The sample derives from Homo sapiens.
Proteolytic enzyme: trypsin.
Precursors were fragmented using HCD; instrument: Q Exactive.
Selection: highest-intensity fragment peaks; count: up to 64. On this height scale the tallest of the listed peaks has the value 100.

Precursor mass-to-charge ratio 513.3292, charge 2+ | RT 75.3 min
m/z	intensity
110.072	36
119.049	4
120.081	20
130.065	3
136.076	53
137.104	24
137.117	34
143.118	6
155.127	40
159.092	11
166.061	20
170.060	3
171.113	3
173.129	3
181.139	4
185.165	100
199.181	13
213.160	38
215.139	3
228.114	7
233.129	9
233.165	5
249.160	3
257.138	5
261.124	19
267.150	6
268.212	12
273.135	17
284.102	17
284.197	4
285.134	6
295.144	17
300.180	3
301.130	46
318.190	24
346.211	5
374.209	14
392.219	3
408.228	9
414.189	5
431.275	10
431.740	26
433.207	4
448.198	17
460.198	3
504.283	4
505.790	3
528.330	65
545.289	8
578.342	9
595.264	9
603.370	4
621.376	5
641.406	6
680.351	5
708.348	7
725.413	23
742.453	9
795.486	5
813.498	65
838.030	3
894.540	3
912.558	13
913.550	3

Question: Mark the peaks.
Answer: 136.076: Y immonium, 137.117: y(1)-H2O, 143.118: int VA-CO, 155.127: y(1), 171.113: int VA, 185.165: a(2), 213.160: b(2), 215.139: int TL, 233.129: int PY-CO, 261.124: int PY, 268.212: y(2), 284.197: b(3), 374.209: int LPY, 431.275: y(3), 528.330: y(4), 641.406: y(5), 742.453: y(6), 795.486: y(7)-H2O, 813.498: y(7), 912.558: y(8)

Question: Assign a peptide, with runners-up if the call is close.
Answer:
1. IVATLPYIK(+8) 99%

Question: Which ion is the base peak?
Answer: The peak at m/z 185.165 is the ion a(2), which here means the first 2 residues (IV), charge 1+, minus CO.

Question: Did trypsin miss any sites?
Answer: There are none.

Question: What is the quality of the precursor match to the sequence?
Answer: Error in ppm: +2.6 (calculated m/z 513.3279).